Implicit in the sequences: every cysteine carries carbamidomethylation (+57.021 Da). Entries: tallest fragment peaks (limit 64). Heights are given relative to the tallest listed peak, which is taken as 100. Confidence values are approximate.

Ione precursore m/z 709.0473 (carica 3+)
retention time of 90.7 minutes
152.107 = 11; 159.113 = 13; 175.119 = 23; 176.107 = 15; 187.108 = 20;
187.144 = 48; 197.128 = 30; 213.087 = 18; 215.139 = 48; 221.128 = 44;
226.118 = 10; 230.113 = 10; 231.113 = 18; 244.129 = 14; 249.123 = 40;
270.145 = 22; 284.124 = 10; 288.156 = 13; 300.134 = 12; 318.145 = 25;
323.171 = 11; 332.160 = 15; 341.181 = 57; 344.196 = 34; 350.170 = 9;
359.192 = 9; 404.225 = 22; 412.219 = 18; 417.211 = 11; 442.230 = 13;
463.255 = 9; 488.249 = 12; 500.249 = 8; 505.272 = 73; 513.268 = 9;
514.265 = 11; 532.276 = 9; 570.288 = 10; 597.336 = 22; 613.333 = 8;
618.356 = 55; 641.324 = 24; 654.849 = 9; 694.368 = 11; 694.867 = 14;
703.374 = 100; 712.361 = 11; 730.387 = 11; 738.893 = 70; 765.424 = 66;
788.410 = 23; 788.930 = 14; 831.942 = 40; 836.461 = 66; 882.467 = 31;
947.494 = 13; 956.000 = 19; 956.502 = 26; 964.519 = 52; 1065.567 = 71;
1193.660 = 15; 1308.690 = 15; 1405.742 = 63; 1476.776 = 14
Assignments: 703.37 y12 2+ | 505.27 y4 | 1065.57 y9 | 738.89 y13 2+ | 765.42 y6 | 836.46 y7 | 1405.74 y12 | 341.18 PDK internal | 618.36 y5 | 964.52 y8 | 215.14 b2 | 187.14 a2 | 221.13 TF-CO internal | 831.94 y15 2+ | 249.12 TF internal | 344.20 b3-H2O | 882.47 y16 2+ | 197.13 b2-H2O | 956.50 y17 2+ isotope | 641.32 PDKTQA internal | 175.12 y1 | 270.15 TSV-H2O internal | 404.23 y3 | 597.34 y10 2+ | 187.11 SV internal | 956.00 y17 2+ | 412.22 APDK internal | 213.09 PD internal | 231.11 TF-H2O internal | 1193.66 y10 | 1308.69 y11 | 332.16 TFT-H2O internal | 694.87 y12-NH3 2+ | 1476.78 y13 | 244.13 DK internal | 442.23 PDKT internal | 288.16 TSV internal | 159.11 SV-CO internal | 947.49 y8-NH3 | 488.25 y4-NH3 | 694.37 y12-H2O 2+ | 730.39 y13-NH3 2+ | 570.29 PDKTQ internal | 230.11 TQ internal | 284.12 APD internal | 350.17 TFT internal | 359.19 TSVA internal | 654.85 y11 2+ | 532.28 b5-H2O | 463.26 b4
Peptide candidates:
1. LTFTSVAPDKTQAFITTQR, 99%
Molecular formula: C95H153N25O30
Matched intensity: 89%
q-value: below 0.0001

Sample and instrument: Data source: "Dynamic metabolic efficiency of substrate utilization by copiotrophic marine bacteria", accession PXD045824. The study covers Alteromonas macleodii and Ruegeria pomeroyi DSS-3. Sample conditions: strain: DSS-3; material: cells; medium: acetate. Peptides were generated by digestion with trypsin. Run on Orbitrap Fusion.